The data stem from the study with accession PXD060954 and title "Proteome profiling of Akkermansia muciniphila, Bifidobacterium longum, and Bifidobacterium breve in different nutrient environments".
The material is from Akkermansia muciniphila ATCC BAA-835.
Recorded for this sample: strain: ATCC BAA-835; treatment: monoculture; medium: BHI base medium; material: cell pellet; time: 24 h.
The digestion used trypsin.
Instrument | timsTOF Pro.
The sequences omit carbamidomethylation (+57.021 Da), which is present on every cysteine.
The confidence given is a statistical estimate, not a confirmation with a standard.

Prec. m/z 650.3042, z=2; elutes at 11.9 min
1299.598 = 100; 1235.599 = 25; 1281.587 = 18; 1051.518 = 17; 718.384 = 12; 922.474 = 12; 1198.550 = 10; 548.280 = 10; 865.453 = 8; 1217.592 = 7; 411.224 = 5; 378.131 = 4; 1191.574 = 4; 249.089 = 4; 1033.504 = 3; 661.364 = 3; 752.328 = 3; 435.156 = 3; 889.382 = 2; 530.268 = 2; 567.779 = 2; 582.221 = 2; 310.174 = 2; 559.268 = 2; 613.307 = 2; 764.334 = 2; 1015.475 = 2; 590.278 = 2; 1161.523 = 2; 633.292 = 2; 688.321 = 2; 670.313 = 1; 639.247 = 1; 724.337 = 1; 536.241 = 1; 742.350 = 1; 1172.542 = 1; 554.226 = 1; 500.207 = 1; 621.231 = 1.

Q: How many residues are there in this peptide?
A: It contains 11 residues.

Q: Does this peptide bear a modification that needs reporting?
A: Yes. Reportable: oxidation on M2.

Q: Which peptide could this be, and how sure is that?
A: TM(ox)EGFGIHTYK
Assignment confidence: very strong, 99%
Other possibilities: none in contention

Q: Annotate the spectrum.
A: 1299.598 is prec; 1051.518 is y9; 718.384 is y6; 922.474 is y8; 1198.550 is y10; 548.280 is y4; 865.453 is y7; 411.224 is y3; 378.131 is b3; 249.089 is b2; 1033.504 is y9-H2O; 661.364 is y5; 752.328 is b7; 435.156 is b4; 889.382 is b8; 530.268 is y4-H2O; 582.221 is b5; 310.174 is y2; 639.247 is b6; 554.226 is a5; 621.231 is b6-H2O

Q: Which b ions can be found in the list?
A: b2, b3, b4, b5, b6, b7 and b8.

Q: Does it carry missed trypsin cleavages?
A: Zero missed sites.

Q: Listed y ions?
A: y2, y3, y4, y5, y6, y7, y8, y9 and y10.

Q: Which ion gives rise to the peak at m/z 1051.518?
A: m/z 1051.518 is y9: the last 9 residues (EGFGIHTYK), charge 1+.